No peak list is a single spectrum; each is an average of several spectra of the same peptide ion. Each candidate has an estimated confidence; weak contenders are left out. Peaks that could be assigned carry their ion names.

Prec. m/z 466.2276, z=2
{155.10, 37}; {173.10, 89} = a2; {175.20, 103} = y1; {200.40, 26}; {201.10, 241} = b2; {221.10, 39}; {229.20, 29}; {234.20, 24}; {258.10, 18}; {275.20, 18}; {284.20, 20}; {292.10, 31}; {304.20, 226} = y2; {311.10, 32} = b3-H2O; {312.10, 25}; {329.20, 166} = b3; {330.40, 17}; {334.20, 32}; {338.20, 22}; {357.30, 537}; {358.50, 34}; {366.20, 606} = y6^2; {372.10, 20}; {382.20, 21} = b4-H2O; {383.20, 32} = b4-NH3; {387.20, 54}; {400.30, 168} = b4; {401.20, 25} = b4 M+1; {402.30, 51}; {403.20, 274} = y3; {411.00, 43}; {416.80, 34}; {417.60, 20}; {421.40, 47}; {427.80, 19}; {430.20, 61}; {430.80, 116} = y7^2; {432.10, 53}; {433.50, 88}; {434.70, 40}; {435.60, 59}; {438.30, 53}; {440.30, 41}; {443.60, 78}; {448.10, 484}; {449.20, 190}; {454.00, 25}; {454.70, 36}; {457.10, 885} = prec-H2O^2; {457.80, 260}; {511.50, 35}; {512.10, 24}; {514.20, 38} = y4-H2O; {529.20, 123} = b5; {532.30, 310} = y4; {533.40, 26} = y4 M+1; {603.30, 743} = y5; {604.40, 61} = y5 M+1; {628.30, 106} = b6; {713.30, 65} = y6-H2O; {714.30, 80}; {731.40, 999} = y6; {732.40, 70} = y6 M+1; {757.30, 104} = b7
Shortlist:
  AEQAEVER 0.99
Theoretical neutral mass: 930.4407 Da
Explained intensity: 67%
Bonds covered: 7 of 7
Taxon: Schizosaccharomyces pombe
Order taken from the database: none

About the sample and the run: Sample origin: Schizosaccharomyces pombe. Note that fragmentation was by CID. Fragments were measured at unit resolution, so match them within 0.5 m/z.